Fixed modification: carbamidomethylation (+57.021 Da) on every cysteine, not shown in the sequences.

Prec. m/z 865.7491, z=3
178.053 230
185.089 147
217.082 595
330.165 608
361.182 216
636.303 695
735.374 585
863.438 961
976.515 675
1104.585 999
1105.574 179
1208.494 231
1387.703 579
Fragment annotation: b2 (217.08) | b3 (330.17) | y3 (361.18) | y5 (636.30) | y6 (735.37) | y7 (863.44) | y8 (976.52) | y9 (1104.59) | b11 (1208.49)
Candidates, best first:
* SEIFSTADDNQPSVQIQVFQGER (highly likely, 90%)
Chemical formula: C111H171N31O41 | Monoisotopic mass: 2594.2249 Da | Cleavages seen: 9 of 22 | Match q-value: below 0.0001 | Species: Amycolatopsis mediterranei | Observed mass: 2594.225 Da

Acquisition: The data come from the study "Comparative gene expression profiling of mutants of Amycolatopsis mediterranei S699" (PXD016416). The origin of the sample is Amycolatopsis mediterranei S699. Sample conditions: material: cells. Protein digestion was performed with trypsin. Acquisition was done on Q Exactive.